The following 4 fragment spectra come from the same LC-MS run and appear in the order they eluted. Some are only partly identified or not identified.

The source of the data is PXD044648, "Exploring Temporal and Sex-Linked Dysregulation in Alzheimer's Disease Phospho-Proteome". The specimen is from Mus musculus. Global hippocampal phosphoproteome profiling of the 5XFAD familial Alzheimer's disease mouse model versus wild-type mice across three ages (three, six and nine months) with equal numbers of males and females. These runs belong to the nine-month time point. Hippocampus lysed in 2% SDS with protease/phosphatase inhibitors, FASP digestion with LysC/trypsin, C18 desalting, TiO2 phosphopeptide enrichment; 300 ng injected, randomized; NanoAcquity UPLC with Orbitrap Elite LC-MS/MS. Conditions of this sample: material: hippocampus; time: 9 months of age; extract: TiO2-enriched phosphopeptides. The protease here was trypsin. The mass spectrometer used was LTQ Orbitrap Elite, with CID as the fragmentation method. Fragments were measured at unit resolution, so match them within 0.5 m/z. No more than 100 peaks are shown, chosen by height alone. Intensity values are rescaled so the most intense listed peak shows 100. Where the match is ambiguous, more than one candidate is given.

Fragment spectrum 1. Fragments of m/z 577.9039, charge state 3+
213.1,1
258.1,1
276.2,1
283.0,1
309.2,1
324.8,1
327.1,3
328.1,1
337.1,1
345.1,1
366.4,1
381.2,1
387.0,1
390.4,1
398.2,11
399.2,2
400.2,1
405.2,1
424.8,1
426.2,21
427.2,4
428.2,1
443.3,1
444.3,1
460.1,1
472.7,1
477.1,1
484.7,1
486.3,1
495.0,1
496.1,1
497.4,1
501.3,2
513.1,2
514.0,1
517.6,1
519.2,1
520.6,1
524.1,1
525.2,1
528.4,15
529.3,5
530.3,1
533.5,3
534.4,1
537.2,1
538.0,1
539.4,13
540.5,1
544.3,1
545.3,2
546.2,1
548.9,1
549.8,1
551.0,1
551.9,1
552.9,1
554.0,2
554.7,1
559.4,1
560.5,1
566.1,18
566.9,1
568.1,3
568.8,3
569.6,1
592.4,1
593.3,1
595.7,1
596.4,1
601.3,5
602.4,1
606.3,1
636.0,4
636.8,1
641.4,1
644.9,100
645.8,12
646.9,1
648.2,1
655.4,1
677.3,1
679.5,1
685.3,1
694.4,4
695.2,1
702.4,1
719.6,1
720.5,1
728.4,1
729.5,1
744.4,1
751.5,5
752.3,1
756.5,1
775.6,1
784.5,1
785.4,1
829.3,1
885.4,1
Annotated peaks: y9++ (601.3), y10++ +S (644.9), y11++ +V (694.4), y12++ +N (751.5), y8-H2O++ (528.4), b3-H2O (327.1), b4-H2O (426.2), b5-H2O (513.1), b5-H2O iso1 (514.0)
Match: ETNVSKEDT(ph)DQEEK, 55% / ETNVS(ph)KEDTDQEEK, 35%

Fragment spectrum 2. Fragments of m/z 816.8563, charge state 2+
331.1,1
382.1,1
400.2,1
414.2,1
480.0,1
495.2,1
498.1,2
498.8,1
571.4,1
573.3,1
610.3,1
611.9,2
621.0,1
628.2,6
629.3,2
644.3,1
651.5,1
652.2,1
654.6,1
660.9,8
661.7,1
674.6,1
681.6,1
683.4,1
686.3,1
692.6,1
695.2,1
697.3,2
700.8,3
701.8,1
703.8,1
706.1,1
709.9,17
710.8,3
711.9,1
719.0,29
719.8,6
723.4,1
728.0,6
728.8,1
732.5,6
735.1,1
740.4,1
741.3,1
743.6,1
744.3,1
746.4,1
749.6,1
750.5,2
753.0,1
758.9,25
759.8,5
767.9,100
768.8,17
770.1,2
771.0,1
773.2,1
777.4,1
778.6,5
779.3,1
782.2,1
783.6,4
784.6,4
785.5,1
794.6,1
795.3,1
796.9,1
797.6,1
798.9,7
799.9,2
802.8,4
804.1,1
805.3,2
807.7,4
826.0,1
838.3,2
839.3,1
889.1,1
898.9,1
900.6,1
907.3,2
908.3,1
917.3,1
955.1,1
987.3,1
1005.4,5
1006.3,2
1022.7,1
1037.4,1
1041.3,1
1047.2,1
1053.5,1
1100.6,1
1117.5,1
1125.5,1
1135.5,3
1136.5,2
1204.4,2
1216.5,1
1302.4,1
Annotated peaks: y7 (838.3), y8 +S(ph) (1005.4), y12++ (709.9), b6 (628.2), y12-H3PO4++ (660.9), parent-H3PO4++ (767.9), parent-H2O++ (807.7), b6 iso1 (629.3), y7 iso1 (839.3), y8 iso1 (1006.3)
Match: VDGKLDS(ph)PSRS(ph)PSK, 80% / VDGKLDS(ph)PS(ph)RSPSK, 15%

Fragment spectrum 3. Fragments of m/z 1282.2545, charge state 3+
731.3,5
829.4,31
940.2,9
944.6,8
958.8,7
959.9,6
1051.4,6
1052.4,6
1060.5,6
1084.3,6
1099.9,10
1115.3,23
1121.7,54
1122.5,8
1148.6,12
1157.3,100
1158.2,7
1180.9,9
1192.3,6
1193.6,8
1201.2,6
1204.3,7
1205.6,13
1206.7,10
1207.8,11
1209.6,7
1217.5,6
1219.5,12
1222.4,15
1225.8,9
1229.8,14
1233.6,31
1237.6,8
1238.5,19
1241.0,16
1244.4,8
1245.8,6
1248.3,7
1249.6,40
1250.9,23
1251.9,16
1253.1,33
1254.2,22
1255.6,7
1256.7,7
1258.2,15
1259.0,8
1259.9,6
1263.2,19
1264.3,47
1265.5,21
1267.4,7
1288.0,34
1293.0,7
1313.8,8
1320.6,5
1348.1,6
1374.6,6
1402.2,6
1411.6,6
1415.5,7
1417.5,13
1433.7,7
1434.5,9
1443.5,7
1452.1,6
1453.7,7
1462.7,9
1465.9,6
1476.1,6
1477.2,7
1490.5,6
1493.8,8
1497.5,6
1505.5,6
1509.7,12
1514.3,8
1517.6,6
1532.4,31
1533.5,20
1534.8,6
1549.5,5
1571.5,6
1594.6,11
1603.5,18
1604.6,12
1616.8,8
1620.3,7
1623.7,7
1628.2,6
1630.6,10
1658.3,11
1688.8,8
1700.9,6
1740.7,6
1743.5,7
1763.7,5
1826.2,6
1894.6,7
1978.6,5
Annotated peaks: y13 (1374.6), y14++ +S (731.3), y16++ +PV (829.4), y19++ +TSA (958.8), y22++ +PEV (1121.7), y23++ +A (1157.3), y26++ +EVV (1320.6), b16 (1603.5), y14-H2O (1443.5), b14-H2O (1415.5), b15-H3PO4 (1434.5), b16-H3PO4 (1505.5), b27-H3PO4++ or b26++ (1264.3), b15 or y30++ (1532.4), parent-H3PO4+++ (1249.6), b16 iso1 (1604.6)
Match: LAS(ph)PSGSTS(ph)SGLEVVAPEVTSAPVSGPGILDDSATIC(cam)R, 15% / LAS(ph)PSGS(ph)TSSGLEVVAPEVTSAPVSGPGILDDSATIC(cam)R, 15% / LAS(ph)PSGSTSS(ph)GLEVVAPEVTSAPVSGPGILDDSATIC(cam)R, 15% / LAS(ph)PS(ph)GSTSSGLEVVAPEVTSAPVSGPGILDDSATIC(cam)R, 10% / anything else, 45%

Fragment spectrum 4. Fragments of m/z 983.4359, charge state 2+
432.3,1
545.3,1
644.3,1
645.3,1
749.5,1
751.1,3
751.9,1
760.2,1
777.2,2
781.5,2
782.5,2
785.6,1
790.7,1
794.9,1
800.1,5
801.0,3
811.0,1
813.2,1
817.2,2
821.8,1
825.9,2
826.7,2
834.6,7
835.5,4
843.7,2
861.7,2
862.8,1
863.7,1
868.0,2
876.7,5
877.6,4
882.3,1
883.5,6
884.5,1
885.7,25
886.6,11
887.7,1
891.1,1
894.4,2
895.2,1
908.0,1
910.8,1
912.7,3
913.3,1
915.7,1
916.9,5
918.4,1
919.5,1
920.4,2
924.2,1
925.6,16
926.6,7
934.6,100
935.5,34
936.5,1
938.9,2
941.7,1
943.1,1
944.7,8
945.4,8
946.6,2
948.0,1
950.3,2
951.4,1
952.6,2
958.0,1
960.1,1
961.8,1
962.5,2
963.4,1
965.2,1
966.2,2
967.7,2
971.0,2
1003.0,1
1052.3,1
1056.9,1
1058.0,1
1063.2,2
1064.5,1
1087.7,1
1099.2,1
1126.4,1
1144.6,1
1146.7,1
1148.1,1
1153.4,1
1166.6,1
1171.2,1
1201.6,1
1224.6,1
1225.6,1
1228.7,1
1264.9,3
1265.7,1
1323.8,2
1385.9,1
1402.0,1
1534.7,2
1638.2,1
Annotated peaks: y8 (944.7), y14++ (800.1), y15++ +S(ph) (883.5), y14-H3PO4++ (751.1), y15-H3PO4++ (834.6), b16-H3PO4++ (861.7), parent-H3PO4++ (934.6)
Match: SLS(ph)TS(ph)GESLYHVLGLDK, 45% / SLST(ph)S(ph)GESLYHVLGLDK, 15% / SLS(ph)T(ph)SGESLYHVLGLDK, 10% / SLS(ph)TSGES(ph)LYHVLGLDK, 10% / anything else, 20%